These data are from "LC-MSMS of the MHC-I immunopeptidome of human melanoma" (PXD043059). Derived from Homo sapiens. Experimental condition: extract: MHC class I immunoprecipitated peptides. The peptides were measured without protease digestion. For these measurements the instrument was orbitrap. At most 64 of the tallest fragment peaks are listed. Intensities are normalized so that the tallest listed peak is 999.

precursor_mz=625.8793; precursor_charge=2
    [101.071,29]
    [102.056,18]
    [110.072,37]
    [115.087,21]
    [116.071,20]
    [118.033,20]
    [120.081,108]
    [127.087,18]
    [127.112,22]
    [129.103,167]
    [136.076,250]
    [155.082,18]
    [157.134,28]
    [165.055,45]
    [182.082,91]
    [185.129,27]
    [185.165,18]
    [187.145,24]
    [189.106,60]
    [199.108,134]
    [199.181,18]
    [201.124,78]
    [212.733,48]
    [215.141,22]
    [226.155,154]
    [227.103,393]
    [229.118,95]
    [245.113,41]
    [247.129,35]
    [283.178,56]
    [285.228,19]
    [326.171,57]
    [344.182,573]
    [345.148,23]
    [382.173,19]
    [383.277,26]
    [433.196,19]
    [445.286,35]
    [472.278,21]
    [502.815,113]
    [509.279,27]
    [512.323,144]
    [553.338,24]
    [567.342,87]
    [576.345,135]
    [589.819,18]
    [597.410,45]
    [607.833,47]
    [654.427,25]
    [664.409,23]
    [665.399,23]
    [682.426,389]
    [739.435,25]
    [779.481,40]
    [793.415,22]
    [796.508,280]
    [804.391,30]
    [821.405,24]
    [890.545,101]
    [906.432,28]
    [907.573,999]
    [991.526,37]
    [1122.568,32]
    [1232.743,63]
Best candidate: RLLELGPKPEV, 99%
Formula: C57H99N15O16
Calculated mass: 1249.7394 Da
Share of listed intensity explained: 64%
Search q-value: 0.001
Source protein: Coatomer subunit alpha (COPA, P53621)
Location: 1127-1137
Species: Homo sapiens
Observed mass: 1249.744 Da
Stretches of unproven order: R1-L3, L5-G6
Fragment matches:
102.056 → imm. E
127.087 → int GP-CO
155.082 → int GP
199.108 → int PE-CO
226.155 → int PK
227.103 → int PE
229.118 → y2-H2O
247.129 → y2
283.178 → int GPK
326.171 → y3-H2O
344.182 → y3
383.277 → b3
445.286 → b8-H2O^2
472.278 → y4
502.815 → b9^2
512.323 → b4
567.342 → b10^2
654.427 → a6
664.409 → b6-H2O
665.399 → b6-NH3
682.426 → b6
739.435 → y7
779.481 → b7
890.545 → b8-NH3
907.573 → b8